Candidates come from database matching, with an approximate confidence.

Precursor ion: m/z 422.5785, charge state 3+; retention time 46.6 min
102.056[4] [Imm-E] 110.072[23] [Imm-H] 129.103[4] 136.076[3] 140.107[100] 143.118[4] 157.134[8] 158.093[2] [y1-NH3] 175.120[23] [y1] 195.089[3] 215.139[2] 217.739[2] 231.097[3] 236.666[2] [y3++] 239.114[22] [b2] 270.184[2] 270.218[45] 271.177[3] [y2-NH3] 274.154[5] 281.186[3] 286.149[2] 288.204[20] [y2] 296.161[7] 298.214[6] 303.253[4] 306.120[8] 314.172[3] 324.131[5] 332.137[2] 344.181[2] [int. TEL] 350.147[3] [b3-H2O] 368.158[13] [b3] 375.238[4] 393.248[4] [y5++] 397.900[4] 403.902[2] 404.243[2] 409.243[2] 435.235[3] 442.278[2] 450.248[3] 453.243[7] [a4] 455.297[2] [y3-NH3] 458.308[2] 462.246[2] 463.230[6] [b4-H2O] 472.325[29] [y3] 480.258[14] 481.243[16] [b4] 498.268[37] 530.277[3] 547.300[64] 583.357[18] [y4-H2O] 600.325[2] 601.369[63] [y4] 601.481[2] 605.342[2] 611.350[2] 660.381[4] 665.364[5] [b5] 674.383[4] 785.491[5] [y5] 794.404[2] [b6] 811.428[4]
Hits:
1. HTELK[+56.0262]EK[+56.0262]LR [90%]
PTMs: propionylation on K5 and propionylation on K7
Error: -0.2 ppm
Intensity explained: 42%
Protein: Alpha-2-macroglobulin receptor-associated protein (LRPAP1, P30533)
Protein positions: 221-229
Taxon: Homo sapiens
Stretches of unproven order: H1-T2

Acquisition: The biological source of the sample is Homo sapiens. Recorded for this sample: strain: U2OS; material: cells (histone gel bands from total extract). Digestion: trypsin. Instrument used: Q Exactive HF. Fragmentation used: HCD.